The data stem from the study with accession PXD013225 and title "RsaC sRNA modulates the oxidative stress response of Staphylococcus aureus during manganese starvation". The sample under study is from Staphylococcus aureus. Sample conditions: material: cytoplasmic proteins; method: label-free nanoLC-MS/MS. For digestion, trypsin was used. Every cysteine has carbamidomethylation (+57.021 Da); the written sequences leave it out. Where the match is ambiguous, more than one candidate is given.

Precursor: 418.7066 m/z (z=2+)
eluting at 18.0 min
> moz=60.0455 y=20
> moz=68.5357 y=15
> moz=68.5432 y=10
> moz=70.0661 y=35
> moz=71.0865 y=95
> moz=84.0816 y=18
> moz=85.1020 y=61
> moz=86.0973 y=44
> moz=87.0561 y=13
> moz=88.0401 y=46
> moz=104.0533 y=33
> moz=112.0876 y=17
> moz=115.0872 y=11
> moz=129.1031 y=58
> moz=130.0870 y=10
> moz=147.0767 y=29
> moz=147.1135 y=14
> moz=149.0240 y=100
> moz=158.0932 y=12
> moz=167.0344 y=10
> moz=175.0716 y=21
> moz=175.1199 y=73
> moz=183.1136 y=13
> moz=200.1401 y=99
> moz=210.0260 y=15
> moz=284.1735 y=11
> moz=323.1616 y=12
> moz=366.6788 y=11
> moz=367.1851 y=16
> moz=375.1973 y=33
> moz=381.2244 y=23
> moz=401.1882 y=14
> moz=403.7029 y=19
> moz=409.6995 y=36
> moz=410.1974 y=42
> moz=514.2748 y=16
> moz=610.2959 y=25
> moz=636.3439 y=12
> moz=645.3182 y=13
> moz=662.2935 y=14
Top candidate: SSMRAER
Conf.: 85%
Elemental formula: C31H57N13O12S
Calculated monoisotopic mass: 835.3970 Da
Bonds covered: 3 of 6
Protein: Ribosome-binding factor A (rbfA, P65966)
Species: Staphylococcus aureus
Order not shown by the fragments: M3-R4, A5-E6
Fragment annotation: a1 at 60.0455; imm(M) at 104.0533; imm(R-NH3) at 112.0876; a2 at 147.0767; y1-NH3 at 158.0932; b2 at 175.0716; y1 at 175.1199; y5-NH3^2 at 323.1616; y6-NH3^2 at 366.6788; y3 at 375.1973; precursor-H2O^2 at 409.6995; precursor-NH3^2 at 410.1974; y4-NH3 at 514.2748; y5-NH3 at 645.3182; b6 at 662.2935